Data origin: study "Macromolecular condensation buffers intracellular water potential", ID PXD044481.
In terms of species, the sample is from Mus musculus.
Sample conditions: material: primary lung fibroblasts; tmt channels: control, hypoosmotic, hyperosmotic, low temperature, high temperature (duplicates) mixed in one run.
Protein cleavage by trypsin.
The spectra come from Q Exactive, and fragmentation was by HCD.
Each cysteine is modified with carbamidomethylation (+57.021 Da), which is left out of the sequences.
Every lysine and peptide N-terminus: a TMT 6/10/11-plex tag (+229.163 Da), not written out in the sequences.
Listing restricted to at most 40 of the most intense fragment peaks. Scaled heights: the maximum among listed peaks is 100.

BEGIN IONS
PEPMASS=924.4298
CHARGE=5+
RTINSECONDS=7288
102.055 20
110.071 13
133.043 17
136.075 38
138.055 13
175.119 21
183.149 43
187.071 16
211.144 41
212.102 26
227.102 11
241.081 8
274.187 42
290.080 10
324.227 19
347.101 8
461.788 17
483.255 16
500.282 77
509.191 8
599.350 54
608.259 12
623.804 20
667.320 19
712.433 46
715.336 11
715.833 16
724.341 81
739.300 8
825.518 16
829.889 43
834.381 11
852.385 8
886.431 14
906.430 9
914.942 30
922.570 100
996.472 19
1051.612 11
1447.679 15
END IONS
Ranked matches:
1. VRAEGQSCESNPNLGYPCNHVMLSCCEGEEPLIVPEVR isolated at M+2 (confidence 50%)
2. VRAEGQSCESNPNLGYPCN(deam)HVMLSCCEGEEPLIVPEVR isolated at M+1 (confidence 40%)
Deamidation and a 13C precursor both add about 1 Da.
Protein: Fibulin-2 (Fbln2, P37889)
Location: 518-555
Species: Mus musculus
Measured neutral mass: 4617.113 Da (M+2 peak)
Marked peaks (first sequence):
ion	m/z
y8	922.57
b11 2+	724.34
y4	500.28
y5	599.35
y6	712.43
b13 2+	829.89
internal PL-CO	183.15
y2	274.19
internal PL	211.14
imm. Y	136.08
b15 2+	914.94
internal NP	212.10
y1	175.12
imm. E	102.06
b9 2+	623.80
b10 2+	667.32
internal PLI	324.23
b16 2+	996.47
y8 2+	461.79
imm. C(cam)	133.04
y4-NH3	483.26
y7	825.52
internal EG	187.07
b11-NH3 2+	715.83
b11	1447.68
b14 2+	886.43
imm. H	110.07
internal PCNHV	608.26
b11-H2O 2+	715.34
y9	1051.61
internal EP	227.10
internal CE	290.08
b15-NH3 2+	906.43
internal PCNHVM	739.30
internal CEG	347.10
internal PCNH	509.19